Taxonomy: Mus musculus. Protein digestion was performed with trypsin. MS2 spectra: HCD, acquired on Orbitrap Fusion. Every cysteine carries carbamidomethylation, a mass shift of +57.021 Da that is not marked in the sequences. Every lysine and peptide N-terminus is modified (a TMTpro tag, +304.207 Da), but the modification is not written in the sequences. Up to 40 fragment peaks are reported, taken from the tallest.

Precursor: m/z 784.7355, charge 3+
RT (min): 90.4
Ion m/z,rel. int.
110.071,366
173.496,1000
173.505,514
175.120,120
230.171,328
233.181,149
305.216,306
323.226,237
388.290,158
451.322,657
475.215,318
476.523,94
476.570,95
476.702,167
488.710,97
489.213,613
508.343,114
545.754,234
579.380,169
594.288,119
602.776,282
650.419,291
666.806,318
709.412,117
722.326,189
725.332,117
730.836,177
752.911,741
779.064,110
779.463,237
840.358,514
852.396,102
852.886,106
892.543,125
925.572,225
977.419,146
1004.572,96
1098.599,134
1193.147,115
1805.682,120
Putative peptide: CEMDHLNQQLEAQK (secure, 99%)
PTMs: only the fixed ones; Chemical formula: C86[13C]14H164N24[15N]4O32S2; Calculated monoisotopic mass: 2351.1859 Da; Error: -0.5 ppm; Share of listed intensity explained: 49%; Backbone bonds with an ion: 12 of 13; Order taken from the database: C1-E2
Peak assignments: y1 451.322; y2 579.380; y3 650.419; y4 779.463; y5 892.543; b2 594.288; b3 725.332; b4 840.358; b5 977.419; b5(2+) 489.213; b6(2+) 545.754; b7(2+) 602.776; b8(2+) 666.806; b9(2+) 730.836; b9-NH3(2+) 722.326; precursor-NH3(3+) 779.064; H immonium 110.071; cleaved tag 305.216